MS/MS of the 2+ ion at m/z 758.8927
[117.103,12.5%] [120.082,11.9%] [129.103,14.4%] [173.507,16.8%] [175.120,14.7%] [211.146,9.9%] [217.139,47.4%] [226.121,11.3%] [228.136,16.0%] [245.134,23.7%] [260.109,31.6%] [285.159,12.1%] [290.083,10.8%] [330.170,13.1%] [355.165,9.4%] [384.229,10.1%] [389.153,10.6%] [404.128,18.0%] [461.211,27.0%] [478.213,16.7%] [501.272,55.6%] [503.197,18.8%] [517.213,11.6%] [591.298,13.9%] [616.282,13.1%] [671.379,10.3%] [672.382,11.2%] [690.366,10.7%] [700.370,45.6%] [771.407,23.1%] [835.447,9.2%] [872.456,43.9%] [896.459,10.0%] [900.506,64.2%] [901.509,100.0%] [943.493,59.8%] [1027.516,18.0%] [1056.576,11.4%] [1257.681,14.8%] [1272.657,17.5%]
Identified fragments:
m/z 943.493: y9+
m/z 217.139: a2+
m/z 700.370: y6+
m/z 872.456: y8+
m/z 461.211: b4+
m/z 245.134: b2+
m/z 771.407: y7+
m/z 1272.657: y12+
m/z 175.120: y1+
m/z 330.170: int. ITD
m/z 1056.576: y10+
m/z 896.459: b9-H2O+
Best candidate: MITDIATAPAEIDR - 0.99
Formula: C64H109N17O23S
Bond coverage: 7 of 13
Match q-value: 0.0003
Taxon: Saccharomyces cerevisiae
Cleavage: one end was not made by the enzyme
Stretches of unproven order: M1-I2, T3-D4, P9-D13

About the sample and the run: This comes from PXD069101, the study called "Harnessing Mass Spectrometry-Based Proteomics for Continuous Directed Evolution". The sample analysed here came from Saccharomyces cerevisiae. Protease for the digest: trypsin. The technique used to fragment the peptides was HCD.